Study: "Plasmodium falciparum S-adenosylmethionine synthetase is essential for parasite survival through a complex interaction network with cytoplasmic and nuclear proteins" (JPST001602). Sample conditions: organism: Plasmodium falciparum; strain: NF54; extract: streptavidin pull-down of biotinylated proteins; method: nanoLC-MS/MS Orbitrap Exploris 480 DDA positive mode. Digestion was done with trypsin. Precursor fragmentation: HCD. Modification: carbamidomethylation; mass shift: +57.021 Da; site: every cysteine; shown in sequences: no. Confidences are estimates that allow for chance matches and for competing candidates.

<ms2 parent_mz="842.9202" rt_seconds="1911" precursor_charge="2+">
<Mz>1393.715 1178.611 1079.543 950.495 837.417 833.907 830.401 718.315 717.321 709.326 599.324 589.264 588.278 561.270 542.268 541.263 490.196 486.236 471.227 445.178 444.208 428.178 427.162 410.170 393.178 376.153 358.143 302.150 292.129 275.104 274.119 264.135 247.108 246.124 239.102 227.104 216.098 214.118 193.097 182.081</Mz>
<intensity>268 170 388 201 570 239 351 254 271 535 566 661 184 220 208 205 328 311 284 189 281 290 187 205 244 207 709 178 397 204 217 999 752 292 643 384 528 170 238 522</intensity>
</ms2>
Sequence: QYTNVEIKPEMIGY [almost certain, 99%]
Mods: none
Formula: C76H117N17O24S
Calculated monoisotopic mass: 1683.8178 Da
Intensity explained: 73%
Measured neutral mass: 1683.826 Da
Specificity: one end was not made by the enzyme
Assignments:
- y1, 182.081
- NV internal, 214.118
- TN internal, 216.098
- PE internal, 227.104
- y2, 239.102
- a2, 264.135
- b2-H2O, 274.119
- b2-NH3, 275.104
- b2, 292.129
- PEM internal, 358.143
- b3-NH3, 376.153
- b3, 393.178
- TNVE internal, 444.208
- PEMI internal, 471.227
- KPEM internal, 486.236
- b4-NH3, 490.196
- b5-H2O, 588.278
- b5-NH3, 589.264
- y6, 709.326
- b6-H2O, 717.321
- b7-H2O, 830.401
- precursor-H2O(2+), 833.907
- y7, 837.417
- y8, 950.495
- y9, 1079.543
- y10, 1178.611
- y12, 1393.715